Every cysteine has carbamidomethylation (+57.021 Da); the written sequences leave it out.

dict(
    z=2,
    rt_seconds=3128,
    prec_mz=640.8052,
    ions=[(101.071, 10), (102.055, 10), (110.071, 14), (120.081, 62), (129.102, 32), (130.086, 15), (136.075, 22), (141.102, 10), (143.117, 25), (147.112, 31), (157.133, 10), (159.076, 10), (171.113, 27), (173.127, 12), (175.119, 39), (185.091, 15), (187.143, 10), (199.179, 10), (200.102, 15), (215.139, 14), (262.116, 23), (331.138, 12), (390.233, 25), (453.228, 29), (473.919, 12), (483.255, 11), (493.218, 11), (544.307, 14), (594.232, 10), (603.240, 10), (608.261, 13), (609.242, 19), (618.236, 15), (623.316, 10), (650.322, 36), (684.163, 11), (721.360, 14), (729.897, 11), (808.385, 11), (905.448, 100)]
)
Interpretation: GGFNPSAGSMVTR
Match probability: 99%
Molecular formula: C53H85N17O18S
Bonds covered: 6 of 12
Neutral mass: 1279.596 Da
What each peak is: 120.08 (imm. F), 175.12 (y1), 262.12 (b3), 453.23 (y9++), 650.32 (y6), 721.36 (y7), 808.39 (y8), 905.45 (y9)

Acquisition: Origin (species): Marchantia polymorpha. Recorded for this sample: run type: fraction series; material: thallus with rhizoids; pooled conditions: Tak-1, Tak-2, Mpfer-1, Mpmri-1; extract: strong cation exchange fractionation; fraction: SCX fraction 6. Proteolytic enzyme: trypsin. Instrument = Q Exactive Plus; fragmentation = HCD.